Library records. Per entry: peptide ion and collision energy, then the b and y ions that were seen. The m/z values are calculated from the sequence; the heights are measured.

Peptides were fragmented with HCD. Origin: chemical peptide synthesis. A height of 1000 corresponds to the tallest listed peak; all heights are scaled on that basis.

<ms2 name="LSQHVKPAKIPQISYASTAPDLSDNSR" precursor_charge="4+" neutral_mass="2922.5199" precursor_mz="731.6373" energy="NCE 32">
<mz>903.417 452.212 578.253 691.337 806.364 376.194 881.504 845.986 491.221 175.119 1011.063 974.454 487.731 201.123 975.544 925.020 720.938 764.454 688.352 588.005 551.840 262.151</mz>
<rel>1000 863 513 448 402 215 189 127 124 123 105 78 72 58 57 43 40 38 35 32 22 18</rel>
<ann>"y8" "y8++" "y5" "y6" "y7" "y3" "b16++" "b15++" "y4" "y1" "b19++" "y9" "y9++" "b2" "b18++" "b17++" "b13++" "b14++" "y19+++" "b16+++" "b10++" "y2"</ann>
</ms2>

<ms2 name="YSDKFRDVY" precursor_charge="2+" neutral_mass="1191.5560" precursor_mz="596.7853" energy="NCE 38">
<mz>699.346 827.441 1029.500 942.468 182.081 456.714 552.278 515.254 912.421 414.224 251.103 1011.489 471.738 506.248 281.150 366.130 797.394 399.201</mz>
<rel>1000 872 838 667 341 301 249 193 159 153 119 98 63 46 45 28 26 23</rel>
<ann>"y5" "y6" "y8" "y7" "y1" "b7++" "y4" "y8++" "b7" "y6++" "b2" "b8" "y7++" "b8++" "y2" "b3" "b6" "b6++"</ann>
</ms2>

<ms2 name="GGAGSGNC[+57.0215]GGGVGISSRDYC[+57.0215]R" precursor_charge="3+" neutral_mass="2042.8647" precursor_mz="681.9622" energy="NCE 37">
<mz>692.325 772.341 857.873 663.815 498.213 829.362 557.259 901.389 929.900 635.304 175.119 186.087 472.206 606.793 243.109 115.050 528.748 613.240 428.690 335.150 387.162</mz>
<rel>1000 715 576 429 308 262 230 225 188 128 108 101 70 66 56 48 40 37 26 25 24</rel>
<ann>"y13++" "y14++" "y16++" "y12++" "y3" "y15++" "y9++" "y17++" "y18++" "y11++" "y1" "b3" "y7++" "y10++" "b4" "b2" "y8++" "y4" "y6++" "y2" "b6"</ann>
</ms2>

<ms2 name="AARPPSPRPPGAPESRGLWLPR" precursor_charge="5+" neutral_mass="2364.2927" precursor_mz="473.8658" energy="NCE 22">
<mz>596.001 404.228 578.323 605.838 542.804 557.312 290.664 492.791 625.011 272.172 661.022 493.288 396.235 247.148 598.996 299.183 657.362 143.081 362.205 580.320 465.767 563.650 385.884 385.256 198.621 417.241 427.907 766.920 175.119 150.095 669.867 136.589 286.171</mz>
<rel>1000 957 776 551 476 241 220 123 78 71 68 62 56 51 43 42 36 34 30 30 27 22 20 18 18 16 13 13 11 11 11 7 7</rel>
<ann>"y16+++" "y10+++" "b12++" "y10++" "b11++" "y9++" "b6++" "y8++" "y17+++" "y2" "b19+++" "b5" "b4" "b5++" "b18+++" "b3" "y18+++" "b2" "b11+++" "b6" "b9++" "y15+++" "b12+++" "y3" "b4++" "b8++" "y11+++" "y14++" "y1" "b3++" "y12++" "y2++" "y4++"</ann>
</ms2>